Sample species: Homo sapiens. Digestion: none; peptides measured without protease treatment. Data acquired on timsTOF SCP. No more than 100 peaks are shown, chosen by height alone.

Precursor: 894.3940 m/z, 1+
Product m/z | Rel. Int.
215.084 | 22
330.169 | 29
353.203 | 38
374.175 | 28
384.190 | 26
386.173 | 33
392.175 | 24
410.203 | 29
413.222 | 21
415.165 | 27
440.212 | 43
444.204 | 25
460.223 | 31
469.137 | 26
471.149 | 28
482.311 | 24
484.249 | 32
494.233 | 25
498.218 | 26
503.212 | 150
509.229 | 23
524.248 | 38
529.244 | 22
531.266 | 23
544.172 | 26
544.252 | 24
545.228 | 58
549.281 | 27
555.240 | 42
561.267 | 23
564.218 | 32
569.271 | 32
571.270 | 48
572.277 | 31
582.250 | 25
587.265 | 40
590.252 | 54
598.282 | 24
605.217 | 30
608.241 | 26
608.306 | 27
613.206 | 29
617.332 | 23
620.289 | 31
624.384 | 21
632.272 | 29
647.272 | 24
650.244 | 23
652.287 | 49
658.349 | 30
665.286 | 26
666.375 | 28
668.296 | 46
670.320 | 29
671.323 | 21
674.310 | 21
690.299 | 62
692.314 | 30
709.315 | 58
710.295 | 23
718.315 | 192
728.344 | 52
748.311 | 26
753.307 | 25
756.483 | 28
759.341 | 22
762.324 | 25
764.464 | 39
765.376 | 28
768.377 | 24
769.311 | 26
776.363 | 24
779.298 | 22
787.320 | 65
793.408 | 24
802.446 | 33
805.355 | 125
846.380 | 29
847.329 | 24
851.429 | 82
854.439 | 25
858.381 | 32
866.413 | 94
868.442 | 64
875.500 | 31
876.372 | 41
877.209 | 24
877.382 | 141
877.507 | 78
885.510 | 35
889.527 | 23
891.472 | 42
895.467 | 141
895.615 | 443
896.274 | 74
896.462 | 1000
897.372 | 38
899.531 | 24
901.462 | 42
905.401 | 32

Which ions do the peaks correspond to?
392.18 y5, 652.29 y7, 374.18 b3, 503.21 b4, 590.25 b5, 647.27 b6, 718.32 b7, 805.36 b8, 787.32 b8-H2O, 876.37 prec-H2O, 877.38 prec-NH3

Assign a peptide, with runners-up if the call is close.
#1 LEMESGASA | 99%